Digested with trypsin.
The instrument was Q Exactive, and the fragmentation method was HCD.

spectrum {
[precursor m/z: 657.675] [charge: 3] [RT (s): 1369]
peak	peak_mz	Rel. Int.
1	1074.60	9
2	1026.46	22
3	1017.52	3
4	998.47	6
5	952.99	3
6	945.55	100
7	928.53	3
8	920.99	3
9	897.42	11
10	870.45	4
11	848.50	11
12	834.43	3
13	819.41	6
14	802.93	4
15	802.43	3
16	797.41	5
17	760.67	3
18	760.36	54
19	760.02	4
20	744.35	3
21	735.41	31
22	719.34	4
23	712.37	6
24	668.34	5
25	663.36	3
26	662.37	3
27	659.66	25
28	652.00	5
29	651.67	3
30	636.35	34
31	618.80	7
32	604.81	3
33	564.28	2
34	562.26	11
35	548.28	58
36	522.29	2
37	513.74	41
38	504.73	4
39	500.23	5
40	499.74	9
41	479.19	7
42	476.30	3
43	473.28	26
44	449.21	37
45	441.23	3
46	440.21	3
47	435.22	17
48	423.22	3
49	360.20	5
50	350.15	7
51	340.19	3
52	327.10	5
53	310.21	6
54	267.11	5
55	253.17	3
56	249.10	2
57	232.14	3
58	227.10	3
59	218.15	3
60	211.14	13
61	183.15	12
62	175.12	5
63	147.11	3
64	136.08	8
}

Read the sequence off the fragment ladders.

Precursor: m/z 657.675; charge: 3+; neutral mass: 1970.003 Da.

The y ions, taken from the C-terminus, build up from water plus a proton (19.018):
y1 175.12: +156.10 = R
y2 232.14: +57.02 = G
y3 360.20: +128.06 = Q
y4 473.28: +113.08 = L/I
y5 636.35: +163.07 = Y
y6 735.41: +99.06 = V
y7 848.50: +113.09 = L/I
y8 945.55: +97.05 = P
y9 1074.60: +129.05 = E
Last y ion to MH+: 896.41 = an open gap

From a start of one proton (1.007), the b ions read from the N-terminal end:
b 548.28: +547.27 = an open gap
b 760.36: +212.08 = perhaps D + P (order unknown)
b 897.42: +137.06 = H
b 1026.46: +129.04 = E

Combined: (547.27 Da)(212.08 Da)HEPLVYLQGR. These steps give only the mass of each gap. Read L as L or I.

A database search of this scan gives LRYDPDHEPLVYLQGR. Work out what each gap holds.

LRYD accounts for the 547.27 gap (calc. 547.275).
PD accounts for the 212.08 gap (calc. 212.080).
The peptide's calculated mass is 1970.001 Da.

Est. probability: 99%
Ion assignments: 136.08 -> immonium Y | 175.12 -> y1 | 183.15 -> internal PL-CO | 211.14 -> internal PL | 227.10 -> internal EP | 232.14 -> y2 | 249.10 -> internal HE-H2O | 253.17 -> b2-NH3 | 267.11 -> internal HE | 310.21 -> internal PLV | 340.19 -> internal EPL | 350.15 -> internal PDH | 360.20 -> y3 | 440.21 -> b7-H2O^2+ | 449.21 -> b7^2+ | 473.28 -> y4 | 479.19 -> internal PDHE | 504.73 -> b8-H2O^2+ | 513.74 -> b8^2+ | 548.28 -> b4 | 562.26 -> b9^2+ | 618.80 -> b10^2+ | 636.35 -> y5 | 651.67 -> prec-H2O^3+ | 652.00 -> prec-NH3^3+ | 712.37 -> y12^2+ | 735.41 -> y6 | 760.36 -> b6 | 797.41 -> b13-H2O^2+ | 848.50 -> y7 | 870.45 -> b14^2+ | 897.42 -> b7 | 928.53 -> y8-NH3 | 945.55 -> y8 | 998.47 -> a8 | 1026.46 -> b8 | 1074.60 -> y9